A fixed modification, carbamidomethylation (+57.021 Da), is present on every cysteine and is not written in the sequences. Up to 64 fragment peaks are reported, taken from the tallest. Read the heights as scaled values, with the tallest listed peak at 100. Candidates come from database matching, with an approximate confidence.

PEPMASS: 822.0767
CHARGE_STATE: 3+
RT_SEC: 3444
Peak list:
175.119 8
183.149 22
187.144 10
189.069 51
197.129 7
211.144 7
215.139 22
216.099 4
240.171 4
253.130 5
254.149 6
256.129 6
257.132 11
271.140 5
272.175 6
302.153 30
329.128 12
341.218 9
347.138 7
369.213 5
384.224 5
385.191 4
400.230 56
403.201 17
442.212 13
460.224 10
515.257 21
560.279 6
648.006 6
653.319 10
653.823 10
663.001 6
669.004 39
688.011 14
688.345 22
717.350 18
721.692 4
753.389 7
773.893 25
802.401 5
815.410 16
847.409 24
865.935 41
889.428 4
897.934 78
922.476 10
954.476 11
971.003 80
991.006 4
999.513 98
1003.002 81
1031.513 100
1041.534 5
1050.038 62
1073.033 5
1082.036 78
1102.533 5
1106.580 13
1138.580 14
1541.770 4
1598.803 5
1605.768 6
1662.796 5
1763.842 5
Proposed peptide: GMLTGPITM(ox)LQWSFVRDDQPR
Est. probability: 0.99
Modifications: oxidation on M9
Chemical formula: C108H170N30O32S2
Precursor error: +1.8 ppm
Share of listed intensity explained: 70%
Bonds covered: 15 of 20
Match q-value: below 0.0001
Protein match: 5-methyltetrahydropteroyltriglutamate--homocysteine methyltransferase (metE, Q0K0V6)
Location: 551-571
Protein's organism: Cupriavidus necator
Neutral mass: 2463.208 Da
Fragment ions:
175.119: y1
272.175: y2
400.230: y3
515.257: y4
560.279: y9^2
653.319: y10^2
717.350: y11^2
773.893: y12^2
847.409: y13^2
897.934: y14^2
954.476: y15^2
1003.002: y16^2
1082.036: y18^2
721.692: y18^3
1138.580: y19^2
189.069: b2
302.153: b3
403.201: b4
460.224: b5
1102.533: y9-NH3
815.410: y13-CH4SO^2
865.935: y14-CH4SO^2
889.428: y14-NH3^2
922.476: y15-CH4SO^2
971.003: y16-CH4SO^2
1050.038: y18-CH4SO^2
1073.033: y18-H2O^2
1106.580: y19-CH4SO^2
385.191: b4-H2O
442.212: b5-H2O
753.389: b8-H2O
183.149: int. PI-CO
187.144: int. LT-CO
197.129: int. LT-H2O
211.144: int. PI
215.139: int. LT
256.129: int. TGP
369.213: int. LTGP
653.823: y10^2 isotope

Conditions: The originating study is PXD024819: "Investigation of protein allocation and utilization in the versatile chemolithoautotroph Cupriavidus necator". The sample was sourced from Cupriavidus necator H16. The proteins underwent trypsin digestion. Instrument = Q Exactive HF; fragmentation = HCD.